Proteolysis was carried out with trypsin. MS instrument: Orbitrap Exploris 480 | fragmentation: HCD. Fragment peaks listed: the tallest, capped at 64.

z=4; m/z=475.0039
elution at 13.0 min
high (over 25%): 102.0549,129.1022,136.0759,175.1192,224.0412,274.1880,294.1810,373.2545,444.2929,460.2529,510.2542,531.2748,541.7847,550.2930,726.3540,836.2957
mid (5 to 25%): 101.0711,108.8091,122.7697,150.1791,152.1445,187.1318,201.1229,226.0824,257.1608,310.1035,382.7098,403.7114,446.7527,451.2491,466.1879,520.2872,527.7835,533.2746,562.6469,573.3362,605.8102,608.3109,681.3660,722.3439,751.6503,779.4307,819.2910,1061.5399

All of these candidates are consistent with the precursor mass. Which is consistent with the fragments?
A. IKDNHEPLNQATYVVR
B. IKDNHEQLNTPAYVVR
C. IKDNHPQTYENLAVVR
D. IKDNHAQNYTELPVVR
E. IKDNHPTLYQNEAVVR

Option E, IKDNHPTLYQNEAVVR.

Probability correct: 0.98
Marked peaks: imm. Q 101.0711; imm. E 102.0549; imm. Y 136.0759; y(1) 175.1192; y(3)++ 187.1318; y(2)-NH3 257.1608; y(2) 274.1880; y(3) 373.2545; b(7)++ 403.7114; y(4) 444.2929; b(8)-H2O++ 451.2491; b(8)++ 460.2529; b(9)-NH3++ 533.2746; b(9)++ 541.7847; y(5) 573.3362; b(10)++ 605.8102; b(5) 608.3109